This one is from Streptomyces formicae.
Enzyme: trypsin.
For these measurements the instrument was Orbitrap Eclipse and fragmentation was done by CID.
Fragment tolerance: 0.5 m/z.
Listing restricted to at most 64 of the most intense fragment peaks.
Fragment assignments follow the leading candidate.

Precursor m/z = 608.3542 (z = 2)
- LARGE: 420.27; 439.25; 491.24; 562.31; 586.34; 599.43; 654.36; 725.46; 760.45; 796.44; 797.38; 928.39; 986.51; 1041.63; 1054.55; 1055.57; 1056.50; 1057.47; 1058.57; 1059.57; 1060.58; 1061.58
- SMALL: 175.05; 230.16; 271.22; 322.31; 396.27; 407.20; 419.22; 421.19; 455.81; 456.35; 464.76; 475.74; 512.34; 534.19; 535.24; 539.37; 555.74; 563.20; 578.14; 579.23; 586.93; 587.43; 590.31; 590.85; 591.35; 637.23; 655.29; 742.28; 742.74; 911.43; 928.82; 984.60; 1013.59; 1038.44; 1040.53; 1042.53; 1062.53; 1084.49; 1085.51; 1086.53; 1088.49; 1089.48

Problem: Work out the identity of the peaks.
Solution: 175.05 = y1 +R | 456.35 = y4 +PAL | 654.36 = y6 +PT | 725.46 = y7 +A | 796.44 = y8 +A | 420.27 = b1 +(tmtpro)-D | 491.24 = b2 +A | 562.31 = b3 +A | 760.45 = b5 +PT | 928.39 = b7 +PA | 1041.63 = b8 +L | 271.22 = y2-NH3 | 439.25 = y4-NH3 | 539.37 = y5-H2O | 1013.59 = a8 | 599.43 = prec-H2O 2+ | 421.19 = b1 13C | 563.20 = b3 13C | 655.29 = y6 13C | 797.38 = y8 13C | 1042.53 = b8 13C

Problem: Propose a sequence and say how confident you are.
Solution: (tmtpro)-DAAPTPALR (prob. 99%)